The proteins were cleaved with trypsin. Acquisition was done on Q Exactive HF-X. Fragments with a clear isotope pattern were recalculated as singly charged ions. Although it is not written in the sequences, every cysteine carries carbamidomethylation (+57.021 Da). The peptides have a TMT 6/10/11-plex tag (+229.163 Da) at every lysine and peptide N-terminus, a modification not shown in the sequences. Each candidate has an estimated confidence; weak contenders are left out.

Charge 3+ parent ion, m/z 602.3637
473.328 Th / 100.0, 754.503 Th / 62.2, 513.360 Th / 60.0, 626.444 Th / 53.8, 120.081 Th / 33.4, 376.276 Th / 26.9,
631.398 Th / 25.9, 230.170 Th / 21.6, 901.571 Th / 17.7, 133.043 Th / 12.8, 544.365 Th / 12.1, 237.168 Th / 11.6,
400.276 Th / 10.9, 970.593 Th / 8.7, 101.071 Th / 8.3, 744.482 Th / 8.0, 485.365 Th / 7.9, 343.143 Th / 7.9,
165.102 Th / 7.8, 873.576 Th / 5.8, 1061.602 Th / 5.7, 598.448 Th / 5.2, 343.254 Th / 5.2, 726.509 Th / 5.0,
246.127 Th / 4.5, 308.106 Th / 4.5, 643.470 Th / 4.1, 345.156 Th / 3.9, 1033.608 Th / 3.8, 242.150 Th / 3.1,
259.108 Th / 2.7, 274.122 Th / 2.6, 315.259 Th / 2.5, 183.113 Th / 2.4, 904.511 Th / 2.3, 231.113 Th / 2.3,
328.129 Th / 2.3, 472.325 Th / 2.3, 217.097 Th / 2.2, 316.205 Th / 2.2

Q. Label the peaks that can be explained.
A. 101.071 is imm Q | 120.081 is imm F | 133.043 is imm C(cam) | 230.170 is intact tag | 237.168 is y2 2+ | 242.150 is int(IQ) | 246.127 is int(CL-CO) | 274.122 is int(CL) | 308.106 is int(FC) | 315.259 is a1 | 316.205 is y4 2+ | 343.254 is b1 | 376.276 is y1 | 400.276 is b2 | 473.328 is y2 | 485.365 is a3 | 513.360 is b3 | 544.365 is y3 | 598.448 is a4 | 626.444 is b4 | 631.398 is y4 | 726.509 is a5 | 744.482 is y5 | 754.503 is b5 | 873.576 is a6 | 901.571 is b6 | 904.511 is y6 | 1033.608 is a7 | 1061.602 is b7

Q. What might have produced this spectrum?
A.
- IGLIQFCLSAPK (almost certain)

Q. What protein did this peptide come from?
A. T-complex protein 1 subunit delta (CCT4, P50991), residues 246 to 257.

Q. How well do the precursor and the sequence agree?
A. A theoretical m/z of 602.3635 puts the error at +0.3 ppm.